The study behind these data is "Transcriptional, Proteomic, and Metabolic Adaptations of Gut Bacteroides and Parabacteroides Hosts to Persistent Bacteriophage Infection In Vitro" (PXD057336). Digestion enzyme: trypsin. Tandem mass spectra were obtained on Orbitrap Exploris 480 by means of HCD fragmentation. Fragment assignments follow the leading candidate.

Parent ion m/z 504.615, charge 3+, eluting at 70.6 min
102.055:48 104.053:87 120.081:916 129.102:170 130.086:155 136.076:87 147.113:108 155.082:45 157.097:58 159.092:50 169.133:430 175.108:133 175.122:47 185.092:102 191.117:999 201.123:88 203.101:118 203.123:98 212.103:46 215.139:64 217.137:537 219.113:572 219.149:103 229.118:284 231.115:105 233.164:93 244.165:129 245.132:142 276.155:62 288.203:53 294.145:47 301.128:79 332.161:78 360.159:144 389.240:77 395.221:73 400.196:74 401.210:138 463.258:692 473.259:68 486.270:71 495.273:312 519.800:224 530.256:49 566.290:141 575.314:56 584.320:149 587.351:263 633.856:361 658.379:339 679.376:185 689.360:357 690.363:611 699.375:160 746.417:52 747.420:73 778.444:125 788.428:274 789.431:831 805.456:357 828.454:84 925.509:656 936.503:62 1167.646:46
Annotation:
401.210 → y3
530.256 → y4
828.454 → y7
925.509 → y8
463.258 → y8++
519.800 → y9++
584.320 → y10++
633.856 → y11++
699.375 → y12++
245.132 → b2
575.314 → y10-H2O++
217.137 → a2
360.159 → internal MVE
102.055 → immonium E
104.053 → immonium M
Peptide: IMVELPGIKEPER at M+1 (0.90); [+42.0106]-M[+15.9949]KRIVFLDYIR (0.05)
Chemical formula: C67H115N17O20S | Neutral mass: 1510.823 Da (M+1 peak)